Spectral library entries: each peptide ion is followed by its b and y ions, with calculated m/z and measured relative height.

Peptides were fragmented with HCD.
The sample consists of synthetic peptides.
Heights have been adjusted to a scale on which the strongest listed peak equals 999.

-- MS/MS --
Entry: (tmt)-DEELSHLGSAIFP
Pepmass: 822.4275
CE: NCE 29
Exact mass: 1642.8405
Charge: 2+
MZ	norm. int.	ion
116.071	40	y_1
263.139	80	y_2
345.197	40	b_1
470.732	240	b_6 2+
527.274	200	b_7 2+
555.785	200	b_8 2+
599.301	390	b_9 2+
603.282	30	b_3
634.820	959	b_10 2+
691.362	999	b_11 2+
716.366	20	b_4
764.896	559	b_12 2+
803.398	90	b_5
940.457	70	b_6
1268.632	30	b_10
1381.716	20	b_11

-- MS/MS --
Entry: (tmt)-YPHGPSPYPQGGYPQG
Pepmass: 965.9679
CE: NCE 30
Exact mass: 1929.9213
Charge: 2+
MZ	norm. int.	ion
204.098	90	y_2
301.151	999	y_3
393.234	170	b_1
464.214	60	y_4
564.787	180	b_8 2+
578.257	20	y_6
613.314	30	b_9 2+
627.345	190	b_3
677.343	90	b_10 2+
684.367	110	b_4
705.854	40	b_11 2+
734.365	260	b_12 2+
803.368	180	y_8
815.896	300	b_13 2+
864.423	20	b_14 2+
868.451	120	b_6
928.452	40	b_15 2+
1063.484	40	y_10
1128.568	270	b_8
1353.679	40	b_10
1467.722	50	b_12
1630.785	100	b_13

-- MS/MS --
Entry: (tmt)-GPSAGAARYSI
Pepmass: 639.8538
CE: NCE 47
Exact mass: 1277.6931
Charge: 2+
MZ	norm. int.	ion
132.102	120	y_1
219.134	230	y_2
287.192	539	b_1
382.197	30	y_3
384.244	40	b_2
449.259	160	b_8 2+
471.276	290	b_3
538.298	70	y_4
542.314	300	b_4
574.307	60	b_10 2+
599.335	999	b_5
609.336	50	y_5
670.372	719	b_6
680.373	40	y_6
737.394	100	y_7
741.409	300	b_7
808.431	90	y_8
895.463	80	y_9
992.516	140	y_10

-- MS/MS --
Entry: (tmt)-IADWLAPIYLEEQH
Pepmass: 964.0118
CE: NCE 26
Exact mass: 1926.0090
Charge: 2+
MZ	norm. int.	ion
156.077	659	y_1
284.135	180	y_2
343.254	100	b_1
413.178	210	y_3
414.291	70	b_2
529.318	490	b_3
542.221	190	y_4
655.305	130	y_5
715.398	130	b_4
818.368	160	y_6
828.482	340	b_5
899.519	999	b_6
996.572	10	b_7
1028.505	340	y_8
1099.542	140	y_9
1109.656	280	b_8
1212.626	40	y_10
1272.719	150	b_9
1385.803	160	b_10
1398.705	160	y_11
1513.732	20	y_12
1514.846	140	b_11
1584.769	40	y_13
1643.888	150	b_12
1771.947	180	b_13

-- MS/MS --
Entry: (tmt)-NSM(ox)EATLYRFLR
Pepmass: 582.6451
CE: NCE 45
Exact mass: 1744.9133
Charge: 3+
MZ	norm. int.	ion
175.119	999	y_1
288.203	70	y_2
296.190	20	y_4 2+
344.213	280	b_1
377.722	50	y_5 2+
431.245	480	b_2
434.264	180	y_6 2+
435.271	240	y_3
484.787	30	y_7 2+
520.306	200	y_8 2+
578.281	70	b_3
584.827	60	y_9 2+
707.323	70	b_4
754.436	40	y_5
867.520	20	y_6
879.408	20	b_6
968.568	30	y_7
1039.605	40	y_8
1168.647	20	y_9